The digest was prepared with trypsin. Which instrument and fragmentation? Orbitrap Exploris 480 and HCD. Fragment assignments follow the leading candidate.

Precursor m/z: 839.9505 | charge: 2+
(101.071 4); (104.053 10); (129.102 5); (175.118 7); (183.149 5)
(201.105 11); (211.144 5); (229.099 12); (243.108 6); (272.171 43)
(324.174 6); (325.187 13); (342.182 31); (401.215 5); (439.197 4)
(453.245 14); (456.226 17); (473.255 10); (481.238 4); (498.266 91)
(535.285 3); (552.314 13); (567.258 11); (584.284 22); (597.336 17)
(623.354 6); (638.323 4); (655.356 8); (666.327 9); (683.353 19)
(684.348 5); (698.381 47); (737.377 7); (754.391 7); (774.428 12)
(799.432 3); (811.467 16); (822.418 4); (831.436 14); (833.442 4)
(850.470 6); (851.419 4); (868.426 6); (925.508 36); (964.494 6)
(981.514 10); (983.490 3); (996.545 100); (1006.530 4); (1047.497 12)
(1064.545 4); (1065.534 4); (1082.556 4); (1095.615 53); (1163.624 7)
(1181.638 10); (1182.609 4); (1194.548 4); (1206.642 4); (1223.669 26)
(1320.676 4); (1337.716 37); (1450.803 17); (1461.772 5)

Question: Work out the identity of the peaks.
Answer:
ion	m/z
immonium Q	101.071
immonium M	104.053
y1	175.118
internal PL-CO	183.149
a2	201.105
internal PL	211.144
b2	229.099
internal NQ	243.108
y2	272.171
b3-H2O	324.174
internal PLN	325.187
b3	342.182
y3	401.215
b4-NH3	439.197
internal PLNQ	453.245
b4	456.226
y4-NH3	481.238
y4	498.266
internal PLNQV	552.314
b5-NH3	567.258
b5	584.284
y5	597.336
internal PLNQVA	623.354
a6	655.356
b6-NH3	666.327
b6	683.353
y6	698.381
b7	754.391
y14(2+)	774.428
y7	811.467
prec-NH3(2+)	831.436
b8	868.426
y8	925.508
b9-NH3	964.494
b9	981.514
y9	996.545
b10-H2O	1064.545
b10-NH3	1065.534
b10	1082.556
y10	1095.615
b11-H2O	1163.624
b11	1181.638
y11-NH3	1206.642
y11	1223.669
y12-NH3	1320.676
y12	1337.716
y13	1450.803

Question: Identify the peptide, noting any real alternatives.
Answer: MPLNQVANITVPEPR [very strong, 99%]

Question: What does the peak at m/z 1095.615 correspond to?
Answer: Ion y10 is the peak at m/z 1095.615: the last 10 residues (VANITVPEPR), charge 1+.

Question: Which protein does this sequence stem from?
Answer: Ribosome-recycling factor (frr, Q1MH51, Rhizobium johnstonii), residues 50 to 64; the same sequence is also encoded elsewhere (other genes: 1).

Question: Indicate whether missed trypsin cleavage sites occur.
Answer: It has none.

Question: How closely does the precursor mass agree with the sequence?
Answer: m/z calculated: 839.9509. Resulting error: -0.5 ppm.